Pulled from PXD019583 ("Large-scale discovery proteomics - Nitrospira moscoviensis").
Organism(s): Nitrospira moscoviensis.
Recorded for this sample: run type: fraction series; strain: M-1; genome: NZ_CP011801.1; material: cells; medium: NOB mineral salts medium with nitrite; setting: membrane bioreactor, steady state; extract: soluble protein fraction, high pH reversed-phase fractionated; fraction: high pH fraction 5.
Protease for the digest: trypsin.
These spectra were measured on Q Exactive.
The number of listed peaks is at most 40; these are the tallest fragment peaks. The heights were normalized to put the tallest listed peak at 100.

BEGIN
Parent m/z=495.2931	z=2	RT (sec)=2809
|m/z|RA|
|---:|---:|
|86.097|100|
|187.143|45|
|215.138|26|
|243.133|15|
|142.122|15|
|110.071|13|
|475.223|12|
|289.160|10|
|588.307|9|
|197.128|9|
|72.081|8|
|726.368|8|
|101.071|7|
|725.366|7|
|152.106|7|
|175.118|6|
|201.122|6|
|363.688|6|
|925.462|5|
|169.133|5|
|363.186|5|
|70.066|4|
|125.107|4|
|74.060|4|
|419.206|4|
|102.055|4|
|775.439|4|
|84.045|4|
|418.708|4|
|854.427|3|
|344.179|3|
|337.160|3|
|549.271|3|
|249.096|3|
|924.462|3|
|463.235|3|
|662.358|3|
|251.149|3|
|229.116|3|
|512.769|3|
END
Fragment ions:
175.118	y(1) +R
549.271	y(4) +YNP
662.358	y(5) +I
775.439	y(6) +L
215.138	b(2) +TL
197.128	b(2)-H2O
74.060	a(1)
187.143	a(2)
70.066	imm. P
86.097	imm. L/I
Peptide candidates:
* TLLIYNPR - highly likely
Elemental formula: C46H76N12O12 | Calculated mass: 988.5706 Da | Source protein: IrrE N-terminal-like domain-containing protein (NITMOv2_2936, A0A0K2GEG0) | Protein positions: 81-88 | Precursor neutral mass: 988.572 Da | Order not fixed by the main ion series: T1-L2, Y5-P7
Likely co-fragmented peptide: LTLEVAQHLGENR (3+), giving y(2) 289.160, y(4) 475.223, y(5) 588.307, y(6) 725.366, y(8) 924.462